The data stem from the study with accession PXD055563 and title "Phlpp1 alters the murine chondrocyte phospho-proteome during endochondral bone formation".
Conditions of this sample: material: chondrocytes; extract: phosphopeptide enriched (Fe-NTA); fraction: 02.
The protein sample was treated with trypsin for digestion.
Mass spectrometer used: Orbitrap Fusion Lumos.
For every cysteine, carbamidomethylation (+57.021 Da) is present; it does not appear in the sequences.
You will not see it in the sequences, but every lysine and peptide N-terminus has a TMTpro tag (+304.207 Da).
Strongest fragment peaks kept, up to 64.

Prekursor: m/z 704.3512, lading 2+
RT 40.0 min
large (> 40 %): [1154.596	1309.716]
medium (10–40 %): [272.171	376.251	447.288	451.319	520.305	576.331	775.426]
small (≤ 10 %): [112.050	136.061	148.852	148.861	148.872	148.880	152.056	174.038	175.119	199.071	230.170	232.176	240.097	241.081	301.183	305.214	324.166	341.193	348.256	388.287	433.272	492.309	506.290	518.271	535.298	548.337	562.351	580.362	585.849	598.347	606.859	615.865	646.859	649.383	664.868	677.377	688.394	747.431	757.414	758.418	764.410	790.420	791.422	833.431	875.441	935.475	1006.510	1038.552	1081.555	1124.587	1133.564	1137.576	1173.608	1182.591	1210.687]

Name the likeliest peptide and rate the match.
AGSPASPPS[Phospho]PR [0.99]

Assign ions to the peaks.
175.119 is y1 | 272.171 is y2 | 305.214 is intact tag | 341.193 is y3-H3PO4 | 348.256 is a1 | 376.251 is b1 | 433.272 is b2 | 492.309 is a3 | 520.305 is b3 | 535.298 is y5-H3PO4 | 688.394 is b5 | 747.431 is a6 | 757.414 is b6-H2O | 775.426 is b6 | 790.420 is y8-H3PO4 | 1038.552 is b9-H3PO4

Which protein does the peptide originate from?
U7 snRNA-associated Sm-like protein LSm11 (Lsm11, Q8BUV6), residues 13 to 23.